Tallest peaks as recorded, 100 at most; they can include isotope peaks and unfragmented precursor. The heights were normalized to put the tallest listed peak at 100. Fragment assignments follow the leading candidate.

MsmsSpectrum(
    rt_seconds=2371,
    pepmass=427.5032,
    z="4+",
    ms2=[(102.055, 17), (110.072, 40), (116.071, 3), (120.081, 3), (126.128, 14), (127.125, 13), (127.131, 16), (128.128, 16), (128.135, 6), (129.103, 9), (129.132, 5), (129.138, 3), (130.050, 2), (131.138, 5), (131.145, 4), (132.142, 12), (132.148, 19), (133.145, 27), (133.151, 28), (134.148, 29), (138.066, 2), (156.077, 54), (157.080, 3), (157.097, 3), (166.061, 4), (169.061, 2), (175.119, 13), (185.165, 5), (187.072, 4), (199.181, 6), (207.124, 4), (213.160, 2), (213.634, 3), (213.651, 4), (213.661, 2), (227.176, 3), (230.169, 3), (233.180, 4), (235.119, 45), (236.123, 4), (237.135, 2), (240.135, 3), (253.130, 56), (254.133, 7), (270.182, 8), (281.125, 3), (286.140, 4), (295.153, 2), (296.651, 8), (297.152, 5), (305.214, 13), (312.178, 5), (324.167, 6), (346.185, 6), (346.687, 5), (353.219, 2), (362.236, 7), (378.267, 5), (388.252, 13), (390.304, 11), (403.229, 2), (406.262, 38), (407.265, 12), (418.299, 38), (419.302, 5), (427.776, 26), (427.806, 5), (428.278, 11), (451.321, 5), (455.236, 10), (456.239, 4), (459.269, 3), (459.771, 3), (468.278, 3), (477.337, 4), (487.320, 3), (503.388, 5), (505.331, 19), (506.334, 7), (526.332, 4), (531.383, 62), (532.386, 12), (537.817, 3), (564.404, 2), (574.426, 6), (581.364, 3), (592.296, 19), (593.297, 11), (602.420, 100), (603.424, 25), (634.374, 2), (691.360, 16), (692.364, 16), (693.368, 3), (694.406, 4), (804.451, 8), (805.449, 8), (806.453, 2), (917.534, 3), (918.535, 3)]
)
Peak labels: imm(H) (110.072) | b1 (406.262) | reporter ion (134.148) | reporter ion (133.151) | reporter ion (133.145) | b2 (505.331) | reporter ion (132.148) | y4 (592.296) | imm(E) (102.055) | reporter ion (128.128) | reporter ion (127.131) | y5 (691.360) | reporter ion (126.128) | reporter ion (127.125) | y1 (175.119) | tag ion (305.214) | b1 isotope (407.265) | reporter ion (132.142) | y4 isotope (593.297) | y3 (455.236) | int. GVL (270.182) | y4++ (296.651) | y6 isotope (805.449) | y6 (804.451) | b2 isotope (506.334) | y5++ (346.185) | reporter ion (128.135) | y2 (312.178) | reporter ion (131.138) | a1 (378.267) | reporter ion (129.132) | y4++ isotope (297.152) | y5++ isotope (346.687) | y3 isotope (456.239) | reporter ion (131.145) | int. VEG (286.140) | a2 (477.337) | y7++ isotope (459.771) | reporter ion (129.138) | b2-H2O (487.320) | y7++ (459.269) | y7 (917.534) | b3 (634.374) | y2-NH3 (295.153) | y6 2nd isotope (806.453)
Best hit: [TMTpro]-TVEGVLIVHE[Methyl]HR, 90%
PTMs: a TMTpro tag on the N-terminus and methylation on E10; Error: +2.2 ppm; Explained intensity: 45%; Species: Homo sapiens; Neutral mass: 1705.984 Da; Residues the ladder does not order: G4-V5

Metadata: Sample species: Homo sapiens. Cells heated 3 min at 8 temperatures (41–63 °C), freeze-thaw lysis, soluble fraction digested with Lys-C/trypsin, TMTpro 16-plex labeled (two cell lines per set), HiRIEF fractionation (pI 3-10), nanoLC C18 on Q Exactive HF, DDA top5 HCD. Conditions of this sample: material: cells; health: childhood B cell precursor acute lymphoblastic leukemia; extract: soluble protein after heat treatment; fraction: 55. The peptides come from proteins digested with trypsin. The mass spectrometer used was Q Exactive HF, with HCD as the fragmentation method.